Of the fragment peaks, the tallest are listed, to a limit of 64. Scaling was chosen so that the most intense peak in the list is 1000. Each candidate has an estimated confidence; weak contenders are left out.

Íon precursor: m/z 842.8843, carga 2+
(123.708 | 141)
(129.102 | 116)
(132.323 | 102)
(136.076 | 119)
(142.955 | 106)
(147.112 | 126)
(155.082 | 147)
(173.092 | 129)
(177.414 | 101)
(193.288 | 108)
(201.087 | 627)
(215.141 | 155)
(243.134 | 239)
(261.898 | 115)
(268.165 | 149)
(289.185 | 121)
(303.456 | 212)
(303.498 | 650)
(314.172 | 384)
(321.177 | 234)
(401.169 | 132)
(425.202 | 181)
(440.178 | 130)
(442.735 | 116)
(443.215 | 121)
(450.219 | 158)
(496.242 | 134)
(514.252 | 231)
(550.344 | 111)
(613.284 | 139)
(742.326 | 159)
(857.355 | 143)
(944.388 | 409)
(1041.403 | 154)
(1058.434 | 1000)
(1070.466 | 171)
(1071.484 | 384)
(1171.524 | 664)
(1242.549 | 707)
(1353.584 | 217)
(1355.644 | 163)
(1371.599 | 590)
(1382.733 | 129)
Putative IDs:
- EAIEAINSDEYESSK (near certain)
Modified residues: none | Calculated mass: 1683.7475 Da | Precursor error: +3.9 ppm | Share of listed intensity explained: 68% | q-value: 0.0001 | Protein: R2D2 (r2d2, Q2Q0K9) | Residues: 237-251 | Protein's organism: Drosophila melanogaster | Neutral mass: 1683.754 Da
Peaks accounted for: 1058.434 -> y9; 1242.549 -> y11; 1171.524 -> y10; 201.087 -> b2; 1371.599 -> y12; 944.388 -> y8; 314.172 -> b3; 243.134 -> IE internal; 321.177 -> y3; 514.252 -> b5; 1353.584 -> y12-H2O; 425.202 -> b4-H2O; 742.326 -> y6; 450.219 -> y4; 215.141 -> IE-CO internal; 1041.403 -> y9-NH3; 857.355 -> y7; 613.284 -> y5; 496.242 -> b5-H2O; 173.092 -> a2; 147.112 -> y1; 443.215 -> b4; 136.076 -> imm. Y; 129.102 -> y1-H2O

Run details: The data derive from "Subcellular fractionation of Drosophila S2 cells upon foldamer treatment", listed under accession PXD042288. Taxon: Drosophila melanogaster. Enzyme: trypsin. Fragmentation by HCD; spectra measured on Q Exactive HF.